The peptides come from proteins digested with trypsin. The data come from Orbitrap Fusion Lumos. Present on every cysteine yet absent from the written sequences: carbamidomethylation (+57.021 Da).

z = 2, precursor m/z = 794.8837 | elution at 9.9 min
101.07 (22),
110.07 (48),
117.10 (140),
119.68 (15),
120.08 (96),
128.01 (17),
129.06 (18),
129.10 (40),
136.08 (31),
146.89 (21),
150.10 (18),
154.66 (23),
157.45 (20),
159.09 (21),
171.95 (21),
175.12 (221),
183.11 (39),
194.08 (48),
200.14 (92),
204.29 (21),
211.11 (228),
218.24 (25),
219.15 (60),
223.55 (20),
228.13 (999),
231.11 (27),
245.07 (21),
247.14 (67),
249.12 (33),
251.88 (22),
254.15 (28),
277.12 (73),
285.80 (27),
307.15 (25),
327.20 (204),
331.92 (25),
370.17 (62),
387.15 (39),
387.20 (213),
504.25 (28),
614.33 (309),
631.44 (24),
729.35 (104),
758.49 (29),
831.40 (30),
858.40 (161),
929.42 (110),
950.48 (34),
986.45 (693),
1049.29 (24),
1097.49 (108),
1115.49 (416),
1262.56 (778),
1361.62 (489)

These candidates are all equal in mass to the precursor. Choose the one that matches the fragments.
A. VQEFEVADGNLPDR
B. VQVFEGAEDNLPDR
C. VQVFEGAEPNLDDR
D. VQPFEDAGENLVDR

The answer is B. Matched b and y ion counts: 6 for A, 12 for B, 10 for C and 3 for D.

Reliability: very high
Ion assignments: 101.07 (immonium Q), 120.08 (immonium F), 129.06 (int GA), 175.12 (y1), 200.14 (a2), 211.11 (b2-NH3), 219.15 (int VF-CO), 228.13 (b2), 247.14 (int VF), 249.12 (int FE-CO), 277.12 (int FE), 327.20 (b3), 370.17 (y3-NH3), 387.20 (y3), 504.25 (int QVFE), 614.33 (y5), 729.35 (y6), 858.40 (y7), 929.42 (y8), 986.45 (y9), 1097.49 (y10-H2O), 1115.49 (y10), 1262.56 (y11), 1361.62 (y12)